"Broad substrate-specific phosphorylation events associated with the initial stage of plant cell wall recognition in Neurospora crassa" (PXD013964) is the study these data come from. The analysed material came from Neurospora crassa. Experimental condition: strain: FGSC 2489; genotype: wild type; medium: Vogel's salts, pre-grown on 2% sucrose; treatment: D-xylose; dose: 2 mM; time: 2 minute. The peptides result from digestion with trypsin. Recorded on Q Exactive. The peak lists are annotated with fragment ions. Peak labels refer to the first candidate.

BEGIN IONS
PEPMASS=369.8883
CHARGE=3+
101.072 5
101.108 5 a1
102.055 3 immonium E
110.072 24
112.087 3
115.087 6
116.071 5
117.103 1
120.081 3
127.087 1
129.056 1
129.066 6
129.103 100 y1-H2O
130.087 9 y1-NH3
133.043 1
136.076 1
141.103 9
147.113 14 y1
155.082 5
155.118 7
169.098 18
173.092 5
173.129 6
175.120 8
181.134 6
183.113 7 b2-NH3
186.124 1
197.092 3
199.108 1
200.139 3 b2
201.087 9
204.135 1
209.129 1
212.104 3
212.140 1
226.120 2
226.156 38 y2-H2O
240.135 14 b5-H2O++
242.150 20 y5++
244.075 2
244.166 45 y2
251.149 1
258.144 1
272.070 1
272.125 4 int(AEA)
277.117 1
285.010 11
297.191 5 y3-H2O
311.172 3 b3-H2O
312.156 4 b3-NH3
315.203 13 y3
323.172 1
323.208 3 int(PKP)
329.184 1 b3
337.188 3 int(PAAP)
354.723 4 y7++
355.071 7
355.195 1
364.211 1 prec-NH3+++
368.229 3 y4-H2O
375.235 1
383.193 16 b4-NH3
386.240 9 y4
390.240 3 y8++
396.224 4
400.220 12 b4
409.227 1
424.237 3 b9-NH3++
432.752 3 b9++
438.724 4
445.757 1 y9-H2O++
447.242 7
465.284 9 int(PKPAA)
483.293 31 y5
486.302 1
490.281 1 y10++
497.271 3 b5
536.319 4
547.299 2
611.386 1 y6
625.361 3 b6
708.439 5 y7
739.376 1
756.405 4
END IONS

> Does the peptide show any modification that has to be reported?
No, there is none to report.

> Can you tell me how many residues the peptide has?
Number of residues: 11.

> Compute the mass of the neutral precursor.
That works out to 1106.643 Da: (m/z − 1.00728) × 3.

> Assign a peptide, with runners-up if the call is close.
1. KAEAPKPAAPK (prob. 99%)